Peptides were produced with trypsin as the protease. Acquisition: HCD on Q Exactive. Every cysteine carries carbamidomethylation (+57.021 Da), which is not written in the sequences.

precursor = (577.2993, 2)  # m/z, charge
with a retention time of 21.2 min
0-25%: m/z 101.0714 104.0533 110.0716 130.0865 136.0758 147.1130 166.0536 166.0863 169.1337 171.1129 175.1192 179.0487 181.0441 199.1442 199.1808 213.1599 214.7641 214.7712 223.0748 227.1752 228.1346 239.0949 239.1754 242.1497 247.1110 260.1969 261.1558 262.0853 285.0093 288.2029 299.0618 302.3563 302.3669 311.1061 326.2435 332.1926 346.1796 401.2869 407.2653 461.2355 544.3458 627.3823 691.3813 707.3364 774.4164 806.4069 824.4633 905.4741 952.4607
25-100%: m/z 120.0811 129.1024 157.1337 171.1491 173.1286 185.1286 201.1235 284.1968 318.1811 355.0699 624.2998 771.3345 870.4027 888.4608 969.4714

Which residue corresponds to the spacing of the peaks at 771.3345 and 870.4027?
Observed 99.0682, residue mass 99.0684, matched to valine (V).

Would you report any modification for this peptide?
Yes, it is modified: oxidation on M5.

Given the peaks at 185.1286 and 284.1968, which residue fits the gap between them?
Gap: 99.0682 | Match: valine (V) | Residue mass: 99.0684

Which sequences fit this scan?
ALVVM(ox)YEANK
Confidence: firm

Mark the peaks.
imm M 104.0533
y1-H2O 129.1024
y1-NH3 130.0865
imm Y 136.0758
y1 147.1130
a2 157.1337
b2 185.1286
y2 261.1558
b3 284.1968
y3 332.1926
VVM(ox) internal 346.1796
y4 461.2355
y5 624.2998
y6-CH4SO 707.3364
y6 771.3345
y7-CH4SO 806.4069
y7 870.4027
y8-CH4SO 905.4741
y8 969.4714